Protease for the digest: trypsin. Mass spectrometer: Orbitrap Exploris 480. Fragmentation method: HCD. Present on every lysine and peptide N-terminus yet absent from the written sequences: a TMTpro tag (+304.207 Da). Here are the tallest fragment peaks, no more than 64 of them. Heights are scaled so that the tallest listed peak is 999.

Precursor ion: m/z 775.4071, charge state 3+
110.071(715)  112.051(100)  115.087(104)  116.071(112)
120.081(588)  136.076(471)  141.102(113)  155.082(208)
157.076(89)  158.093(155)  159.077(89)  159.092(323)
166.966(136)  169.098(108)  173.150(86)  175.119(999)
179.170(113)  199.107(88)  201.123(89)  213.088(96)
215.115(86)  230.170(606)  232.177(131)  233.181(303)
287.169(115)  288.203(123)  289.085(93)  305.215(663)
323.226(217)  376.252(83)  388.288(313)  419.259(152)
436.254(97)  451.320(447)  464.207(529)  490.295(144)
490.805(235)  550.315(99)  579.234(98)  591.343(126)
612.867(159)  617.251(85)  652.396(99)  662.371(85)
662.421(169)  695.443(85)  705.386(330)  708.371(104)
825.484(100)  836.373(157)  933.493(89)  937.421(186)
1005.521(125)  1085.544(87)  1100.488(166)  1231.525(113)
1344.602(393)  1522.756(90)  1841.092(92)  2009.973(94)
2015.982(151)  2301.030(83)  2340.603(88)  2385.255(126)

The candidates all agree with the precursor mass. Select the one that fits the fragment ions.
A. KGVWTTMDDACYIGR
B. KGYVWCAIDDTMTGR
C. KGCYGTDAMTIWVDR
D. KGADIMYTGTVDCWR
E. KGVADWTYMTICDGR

D. Matches among the b and y ions: 1 for A, 1 for B, 1 for C, 10 for D and 1 for E.

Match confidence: 99%
Assignments: 175.119: y1+, 305.215: tag ion, 464.207: y3+, 136.076: Y immonium, 1344.602: y11+, 159.092: W immonium, 490.805: b4++, 937.421: y8+, 1100.488: y9+, 612.867: b6++, 836.373: y7+, 158.093: y1-NH3+, 1231.525: y10+, 579.234: y4+